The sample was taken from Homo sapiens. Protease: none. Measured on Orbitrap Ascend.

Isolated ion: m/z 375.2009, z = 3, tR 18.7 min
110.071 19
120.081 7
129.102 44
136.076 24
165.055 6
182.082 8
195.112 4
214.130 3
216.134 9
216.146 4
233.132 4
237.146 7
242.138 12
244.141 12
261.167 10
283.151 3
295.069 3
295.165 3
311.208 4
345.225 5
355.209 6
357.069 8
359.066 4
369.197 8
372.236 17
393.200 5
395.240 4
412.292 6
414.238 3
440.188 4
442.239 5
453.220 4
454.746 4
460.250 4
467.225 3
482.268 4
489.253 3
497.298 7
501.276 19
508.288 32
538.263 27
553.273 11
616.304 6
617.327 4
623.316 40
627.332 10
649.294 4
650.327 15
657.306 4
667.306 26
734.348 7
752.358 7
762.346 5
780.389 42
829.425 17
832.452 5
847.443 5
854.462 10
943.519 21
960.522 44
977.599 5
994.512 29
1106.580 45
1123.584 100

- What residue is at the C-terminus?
  Tyrosine, symbol Y.

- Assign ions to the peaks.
  182.082 is y1 +Y | 295.165 is y2 +L | 508.288 is y4 +GR | 623.316 is y5 +D | 752.358 is y6 +E | 244.141 is b2 +RS | 372.236 is b3 +K | 501.276 is b4 +E | 616.304 is b5 +D | 829.425 is b7 +GR | 734.348 is y6-H2O | 355.209 is b3-NH3 | 242.138 is b4-H2O++ | 216.146 is a2 | 369.197 is precursor-H2O+++ | 1123.584 is precursor | 442.239 is int. DGRL | 136.076 is imm Y

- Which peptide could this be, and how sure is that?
  RSKEDGRLY (secure, 99%)

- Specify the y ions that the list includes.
  y1, y2, y4, y5 and y6.

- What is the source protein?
  Membrane-associated tyrosine- and threonine-specific cdc2-inhibitory kinase (PKMYT1, Q99640), residues 128 to 136.

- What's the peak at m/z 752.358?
  Identity of m/z 752.358: y6 - the last 6 residues (EDGRLY), charge 1+.

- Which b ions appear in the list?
  b2, b3, b4, b5 and b7.